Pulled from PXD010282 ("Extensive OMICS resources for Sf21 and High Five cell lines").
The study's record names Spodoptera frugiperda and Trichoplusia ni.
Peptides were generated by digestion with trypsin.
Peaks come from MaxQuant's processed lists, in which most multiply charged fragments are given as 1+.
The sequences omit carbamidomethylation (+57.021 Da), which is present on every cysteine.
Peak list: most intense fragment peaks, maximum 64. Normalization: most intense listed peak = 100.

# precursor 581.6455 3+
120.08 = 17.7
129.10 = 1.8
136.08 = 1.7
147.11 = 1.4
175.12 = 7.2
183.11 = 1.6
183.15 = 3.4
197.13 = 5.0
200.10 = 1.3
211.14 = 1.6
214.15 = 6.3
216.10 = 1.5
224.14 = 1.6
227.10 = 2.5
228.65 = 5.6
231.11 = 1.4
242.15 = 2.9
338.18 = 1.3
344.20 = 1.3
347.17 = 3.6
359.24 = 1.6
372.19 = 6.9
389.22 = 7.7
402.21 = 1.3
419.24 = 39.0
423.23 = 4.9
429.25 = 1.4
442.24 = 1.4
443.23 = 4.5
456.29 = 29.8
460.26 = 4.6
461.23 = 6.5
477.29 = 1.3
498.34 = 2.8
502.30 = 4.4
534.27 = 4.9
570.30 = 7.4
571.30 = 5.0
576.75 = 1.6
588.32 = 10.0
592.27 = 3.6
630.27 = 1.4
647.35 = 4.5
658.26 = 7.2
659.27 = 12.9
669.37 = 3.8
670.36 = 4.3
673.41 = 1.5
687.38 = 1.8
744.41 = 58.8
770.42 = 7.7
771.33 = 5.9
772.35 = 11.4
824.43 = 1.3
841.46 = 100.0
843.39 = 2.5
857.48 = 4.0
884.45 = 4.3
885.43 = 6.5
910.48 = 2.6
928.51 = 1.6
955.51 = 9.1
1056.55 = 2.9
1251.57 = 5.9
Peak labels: {"y1 +R": 175.12, "y3 +PF": 419.24, "y4 +D": 534.27, "y5 +I": 647.35, "y6 +P": 744.41, "y7 +P": 841.46, "y8 +N": 955.51, "y9 +T": 1056.55, "b2 +QL": 242.15, "b3 +F": 389.22, "b4 +A": 460.26, "b5 +Q": 588.32, "b6 +V": 687.38, "y3-NH3": 402.21, "y7-NH3": 824.43, "b2-H2O": 224.14, "b3-NH3": 372.19, "b4-H2O": 442.24, "b4-NH3": 443.23, "b5-H2O": 570.30, "b6-H2O": 669.37, "b7-H2O": 770.42, "a2": 214.15, "PI-CO internal": 183.15, "AQ internal": 200.10, "PI internal": 211.14, "TN internal": 216.10, "FAQ internal": 347.17, "PPID internal": 423.23, "immonium F": 120.08}
Peptide call: QLFAQVTNPPIDPFR
How sure: almost certain, 99%
PTMs: none; Mass error: -0.3 ppm; Cleavages seen: 12 of 14; Neutral mass: 1741.915 Da; Stretches of unproven order: Q1-L2, P13-F14